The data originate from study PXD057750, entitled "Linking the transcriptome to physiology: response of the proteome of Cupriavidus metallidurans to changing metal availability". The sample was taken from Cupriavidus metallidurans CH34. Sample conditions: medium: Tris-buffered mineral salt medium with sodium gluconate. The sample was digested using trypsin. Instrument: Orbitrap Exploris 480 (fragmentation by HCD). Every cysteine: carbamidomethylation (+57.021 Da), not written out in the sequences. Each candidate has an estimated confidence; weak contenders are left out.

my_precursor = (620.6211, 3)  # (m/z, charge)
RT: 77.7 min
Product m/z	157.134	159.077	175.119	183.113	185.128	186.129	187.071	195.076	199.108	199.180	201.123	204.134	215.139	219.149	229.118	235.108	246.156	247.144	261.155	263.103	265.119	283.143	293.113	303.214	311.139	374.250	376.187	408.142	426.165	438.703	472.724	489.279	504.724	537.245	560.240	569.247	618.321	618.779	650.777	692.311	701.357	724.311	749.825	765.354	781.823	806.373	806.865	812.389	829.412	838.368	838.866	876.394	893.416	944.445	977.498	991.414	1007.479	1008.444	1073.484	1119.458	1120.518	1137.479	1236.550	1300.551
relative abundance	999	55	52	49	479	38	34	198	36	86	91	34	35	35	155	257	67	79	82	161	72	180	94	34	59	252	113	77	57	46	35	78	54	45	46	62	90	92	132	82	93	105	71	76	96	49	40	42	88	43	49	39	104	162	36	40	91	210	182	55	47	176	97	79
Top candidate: ALLDFYEDQM(+15.99)EDARK
Certainty: very high
Molecular formula: C80H122N20O29S; Precursor error: +0.4 ppm; Matched intensity: 84%; Cleavages seen: 12 of 14; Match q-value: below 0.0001; Source protein: Isocitrate dehydrogenase [NADP] (icdA, Q1LGX5)
Peak identities: 157.134 is a2, 159.077 is int DA-CO, 185.128 is b2, 187.071 is int DA, 201.123 is int LD-CO, 229.118 is int LD, 235.108 is int DF-CO, 263.103 is int DF, 265.119 is int YE-CO, 283.143 is int FY-CO, 293.113 is int YE, 303.214 is y2, 311.139 is int FY, 374.250 is y3, 376.187 is int LDF, 408.142 is int YED, 426.165 is int DFY, 438.703 is y7-NH3^2+, 472.724 is y8-CH4SO^2+, 489.279 is y4, 504.724 is y8^2+, 537.245 is y9-CH4SO^2+, 560.240 is y9-H2O^2+, 569.247 is y9^2+, 618.321 is y5, 618.779 is y10-CH4SO^2+, 650.777 is y10^2+, 692.311 is y11-CH4SO^2+, 701.357 is y6-CH4SO, 724.311 is y11^2+, 749.825 is y12-CH4SO^2+, 765.354 is y6, 781.823 is y12^2+, 806.373 is y13-CH4SO^2+, 829.412 is y7-CH4SO, 838.368 is y13^2+, 838.866 is y13^2+ isotope, 876.394 is y7-NH3, 893.416 is y7, 944.445 is y8-CH4SO, 991.414 is y8-NH3, 1008.444 is y8, 1073.484 is y9-CH4SO, 1137.479 is y9, 1236.550 is y10-CH4SO, 1300.551 is y10